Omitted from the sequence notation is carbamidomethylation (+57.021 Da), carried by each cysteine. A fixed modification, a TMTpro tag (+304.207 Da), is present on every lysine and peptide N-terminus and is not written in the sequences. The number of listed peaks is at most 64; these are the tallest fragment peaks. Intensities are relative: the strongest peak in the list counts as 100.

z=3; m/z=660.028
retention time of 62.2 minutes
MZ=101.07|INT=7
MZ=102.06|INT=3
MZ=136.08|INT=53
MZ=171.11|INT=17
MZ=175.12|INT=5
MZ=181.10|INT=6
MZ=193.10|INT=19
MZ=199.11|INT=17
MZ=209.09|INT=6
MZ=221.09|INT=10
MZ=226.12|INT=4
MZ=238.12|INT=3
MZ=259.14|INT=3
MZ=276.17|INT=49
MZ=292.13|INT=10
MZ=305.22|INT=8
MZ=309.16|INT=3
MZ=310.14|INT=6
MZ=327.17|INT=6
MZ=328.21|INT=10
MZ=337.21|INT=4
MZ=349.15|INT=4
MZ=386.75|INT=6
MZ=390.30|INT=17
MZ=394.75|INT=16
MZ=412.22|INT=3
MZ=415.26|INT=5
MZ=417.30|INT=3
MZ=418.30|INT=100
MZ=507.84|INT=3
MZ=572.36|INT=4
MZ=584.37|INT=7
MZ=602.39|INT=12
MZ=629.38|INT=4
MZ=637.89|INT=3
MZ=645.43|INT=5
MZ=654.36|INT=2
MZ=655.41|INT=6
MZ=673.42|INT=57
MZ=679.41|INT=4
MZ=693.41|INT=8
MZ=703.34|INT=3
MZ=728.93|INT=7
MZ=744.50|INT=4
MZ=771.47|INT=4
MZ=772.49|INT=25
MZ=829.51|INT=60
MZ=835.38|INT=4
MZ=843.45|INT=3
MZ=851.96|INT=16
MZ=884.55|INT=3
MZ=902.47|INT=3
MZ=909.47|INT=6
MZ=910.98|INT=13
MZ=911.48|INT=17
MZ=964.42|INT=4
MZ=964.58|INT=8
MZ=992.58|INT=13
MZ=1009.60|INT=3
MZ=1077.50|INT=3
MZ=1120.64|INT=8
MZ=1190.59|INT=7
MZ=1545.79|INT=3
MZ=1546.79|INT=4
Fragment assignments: 175.12 y1 +R; 276.17 y2 +T; 835.38 y7; 964.42 y8 +E; 1077.50 y9 +L; 1190.59 y10 +I; 418.30 b1 +I; 394.75 b4++ +RVD; 507.84 b6++ +IL; 572.36 b7++ +E; 629.38 b8++ +N; 693.41 b9++ +Q; 728.93 b10++ +A; 851.96 b12++ +MD; 259.14 y2-NH3; 771.47 b4-NH3; 884.55 b5-NH3; 843.45 b12-NH3++; 390.30 a1; 654.36 p-NH3+++; 101.07 imm. Q; 102.06 imm. E; 305.22 intact tag
Peptide candidates:
1. IRVDILENQAMDTR - firm, 99%
Modified residues: only the fixed ones; Elemental formula: C77[13C]7H145N23[15N]2O27S; Calculated monoisotopic mass: 1977.0638 Da; Matched intensity: 38%; Cleavages seen: 10 of 13; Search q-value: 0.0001; Source protein: Glutathione S-transferase Mu 2 (Gstm2, P15626)

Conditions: The sample is from Mus musculus. Experimental condition: material: heart. Enzyme: trypsin. How were the spectra acquired? On Orbitrap Fusion Lumos, using HCD.